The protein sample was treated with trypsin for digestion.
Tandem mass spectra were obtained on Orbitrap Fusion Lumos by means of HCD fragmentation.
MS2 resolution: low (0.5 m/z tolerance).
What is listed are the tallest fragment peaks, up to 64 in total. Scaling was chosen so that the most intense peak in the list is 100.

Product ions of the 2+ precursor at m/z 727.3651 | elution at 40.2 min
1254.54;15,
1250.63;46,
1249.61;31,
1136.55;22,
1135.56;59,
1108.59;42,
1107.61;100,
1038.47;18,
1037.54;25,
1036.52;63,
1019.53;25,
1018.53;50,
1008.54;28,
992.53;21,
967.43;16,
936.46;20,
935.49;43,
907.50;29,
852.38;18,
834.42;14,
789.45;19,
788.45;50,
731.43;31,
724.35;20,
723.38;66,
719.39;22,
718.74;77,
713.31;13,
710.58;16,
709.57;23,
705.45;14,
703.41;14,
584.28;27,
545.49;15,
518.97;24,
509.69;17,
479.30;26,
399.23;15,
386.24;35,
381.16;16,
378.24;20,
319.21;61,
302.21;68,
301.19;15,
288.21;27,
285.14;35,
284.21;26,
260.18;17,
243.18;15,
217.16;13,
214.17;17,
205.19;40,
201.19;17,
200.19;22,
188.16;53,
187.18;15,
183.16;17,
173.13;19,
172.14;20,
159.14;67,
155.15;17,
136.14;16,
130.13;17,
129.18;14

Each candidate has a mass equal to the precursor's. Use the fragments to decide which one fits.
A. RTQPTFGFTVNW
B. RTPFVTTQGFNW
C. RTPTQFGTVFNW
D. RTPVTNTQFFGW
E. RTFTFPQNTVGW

A, peptide RTQPTFGFTVNW. Matched b and y ions stand at 12 for A, 4 for B, 8 for C, 2 for D and 3 for E.

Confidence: secure, 99%
Peaks accounted for: 129.18 (a1); 159.14 (immonium W); 187.18 (y1-H2O); 205.19 (y1); 301.19 (y2-H2O); 319.21 (y2); 386.24 (b3); 518.97 (b9^2+); 584.28 (b5); 703.41 (a6); 713.31 (b6-H2O); 718.74 (precursor-H2O^2+); 723.38 (y6); 724.35 (y6 M+1); 731.43 (b6); 788.45 (b7); 789.45 (b7 M+1); 852.38 (y7-H2O); 907.50 (a8); 935.49 (b8); 936.46 (b8 M+1); 1008.54 (a9); 1018.53 (b9-H2O); 1036.52 (b9); 1037.54 (b9 M+1); 1135.56 (b10); 1136.55 (b10 M+1); 1249.61 (b11)